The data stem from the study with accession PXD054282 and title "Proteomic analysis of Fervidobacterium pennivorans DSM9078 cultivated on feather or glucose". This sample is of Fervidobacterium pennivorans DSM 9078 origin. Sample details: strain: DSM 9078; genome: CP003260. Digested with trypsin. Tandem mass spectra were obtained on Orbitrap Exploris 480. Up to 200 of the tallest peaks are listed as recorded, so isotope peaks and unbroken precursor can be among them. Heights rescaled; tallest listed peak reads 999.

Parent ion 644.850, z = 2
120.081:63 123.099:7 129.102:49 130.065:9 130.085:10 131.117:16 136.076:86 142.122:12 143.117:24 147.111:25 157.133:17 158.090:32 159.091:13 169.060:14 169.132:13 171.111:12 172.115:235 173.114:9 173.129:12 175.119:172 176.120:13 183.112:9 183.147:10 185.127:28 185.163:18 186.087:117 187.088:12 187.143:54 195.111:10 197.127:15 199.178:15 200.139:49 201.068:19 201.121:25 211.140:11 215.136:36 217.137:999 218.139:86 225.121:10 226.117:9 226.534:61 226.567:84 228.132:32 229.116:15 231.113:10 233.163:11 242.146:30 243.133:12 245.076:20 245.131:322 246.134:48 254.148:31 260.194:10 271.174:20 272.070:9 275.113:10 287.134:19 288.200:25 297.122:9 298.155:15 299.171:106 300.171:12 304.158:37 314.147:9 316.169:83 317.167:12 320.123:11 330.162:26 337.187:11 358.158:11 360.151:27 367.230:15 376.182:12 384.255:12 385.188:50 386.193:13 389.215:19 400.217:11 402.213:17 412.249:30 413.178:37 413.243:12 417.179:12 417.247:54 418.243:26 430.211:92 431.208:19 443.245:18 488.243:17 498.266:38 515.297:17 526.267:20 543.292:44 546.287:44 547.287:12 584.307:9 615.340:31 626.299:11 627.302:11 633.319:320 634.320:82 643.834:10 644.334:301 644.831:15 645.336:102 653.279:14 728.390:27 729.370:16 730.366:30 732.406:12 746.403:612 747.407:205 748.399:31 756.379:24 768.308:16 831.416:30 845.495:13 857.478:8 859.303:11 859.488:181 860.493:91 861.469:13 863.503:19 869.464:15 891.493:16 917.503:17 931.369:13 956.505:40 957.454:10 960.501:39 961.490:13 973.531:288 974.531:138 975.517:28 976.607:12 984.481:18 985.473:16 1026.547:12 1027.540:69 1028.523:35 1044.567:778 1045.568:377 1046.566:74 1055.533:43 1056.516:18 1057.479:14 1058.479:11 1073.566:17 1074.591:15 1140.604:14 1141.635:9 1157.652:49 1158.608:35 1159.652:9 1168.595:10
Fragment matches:
- int. IA-CO, 157.133
- y1-NH3, 158.090
- y1, 175.119
- y1 13C, 176.120
- int. IA, 185.127
- int. AN, 186.087
- int. NI-CO, 200.139
- int. EI-CO, 215.136
- a2, 217.137
- a2 13C, 218.139
- int. EI-H2O, 225.121
- int. NI, 228.132
- int. EI, 243.133
- b2, 245.131
- b2 13C, 246.134
- y2-NH3, 287.134
- b3-H2O, 298.155
- int. IAN, 299.171
- int. IAN 13C, 300.171
- y2, 304.158
- b3, 316.169
- y3-NH3, 400.217
- y3, 417.247
- b4, 430.211
- a5, 515.297
- b5-NH3, 526.267
- b5, 543.292
- y4, 546.287
- y4 13C, 547.287
- y5, 633.319
- y5 13C, 634.320
- y6-H2O, 728.390
- y6-NH3, 729.370
- y6, 746.403
- y6 13C, 747.407
- y7, 859.488
- y7 13C, 860.493
- y8-NH3, 956.505
- y8, 973.531
- y8 13C, 974.531
- y9-NH3, 1027.540
- y9, 1044.567
- y9 13C, 1045.568
- y9 13C2, 1046.566
- y10, 1157.652
Hits:
1. MIANILSEIER - near certain
Modifications: none | Molecular formula: C55H97N15O18S | Monoisotopic mass: 1287.6857 Da | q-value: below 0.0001 | Protein: DNA ligase (ligA, H9UB41) | Position in protein: 487-497 | Taxon: Fervidobacterium pennivorans | Observed mass: 1287.685 Da